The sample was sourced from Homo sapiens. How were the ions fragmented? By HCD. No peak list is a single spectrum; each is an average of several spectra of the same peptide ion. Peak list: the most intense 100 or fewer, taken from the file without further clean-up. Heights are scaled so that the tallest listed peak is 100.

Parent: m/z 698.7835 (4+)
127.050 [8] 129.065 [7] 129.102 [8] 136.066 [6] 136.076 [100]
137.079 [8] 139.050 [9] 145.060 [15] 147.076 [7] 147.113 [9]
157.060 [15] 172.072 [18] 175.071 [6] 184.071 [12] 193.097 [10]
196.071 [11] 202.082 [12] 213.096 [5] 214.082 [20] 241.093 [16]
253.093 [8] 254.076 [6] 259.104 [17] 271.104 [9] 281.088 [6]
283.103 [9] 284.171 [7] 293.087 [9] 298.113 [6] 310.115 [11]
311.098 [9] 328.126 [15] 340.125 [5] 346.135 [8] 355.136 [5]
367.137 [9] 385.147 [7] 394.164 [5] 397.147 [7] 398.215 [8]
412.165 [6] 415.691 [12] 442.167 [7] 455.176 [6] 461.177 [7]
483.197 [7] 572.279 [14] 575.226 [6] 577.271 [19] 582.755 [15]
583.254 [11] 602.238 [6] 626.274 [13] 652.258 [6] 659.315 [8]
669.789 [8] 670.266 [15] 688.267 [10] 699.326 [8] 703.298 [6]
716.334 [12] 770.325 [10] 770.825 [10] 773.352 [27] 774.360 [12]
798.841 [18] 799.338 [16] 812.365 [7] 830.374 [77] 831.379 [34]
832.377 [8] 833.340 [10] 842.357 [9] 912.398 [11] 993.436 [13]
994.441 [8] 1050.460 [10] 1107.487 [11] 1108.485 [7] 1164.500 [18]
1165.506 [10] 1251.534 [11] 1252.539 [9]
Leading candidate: GGGSSGGGGGGYGGGSSGGGSSSGGGYGGGSSSGGHK, probability 0.99
PTMs: none | Organism: Homo sapiens
Ion assignments: 127.050 GS-18 internal, 129.102 y1-18, 136.076 Imm-Y, 137.079 Imm-Y 13C, 145.060 GS internal, 147.076 SS-28 internal, 147.113 y1, 157.060 SS-18 internal, 172.072 b3, 175.071 SS internal, 184.071 GGS-18 internal, 202.082 GGS internal, 241.093 b4-18, 259.104 b4, 284.171 y2, 328.126 b5-18, 346.135 b5, 385.147 b6-18, 398.215 y4, 415.691 y10^2, 442.167 b7-18, 572.279 y6, 582.755 y14^2, 583.254 y14^2 13C, 626.274 y15^2, 659.315 y7, 669.789 y16^2, 670.266 y35^4, 688.267 b11, 716.334 y8, 770.325 y19^2, 770.825 y19^2 13C, 773.352 y9, 774.360 y9 13C, 798.841 y20^2, 799.338 y20^2 13C, 812.365 y10-18, 830.374 y10, 831.379 y10 13C, 832.377 y10 13C2, 842.357 y21^2, 993.436 y11, 994.441 y11 13C, 1050.460 y12, 1107.487 y13, 1108.485 y13 13C, 1164.500 y14, 1165.506 y14 13C, 1251.534 y15, 1252.539 y15 13C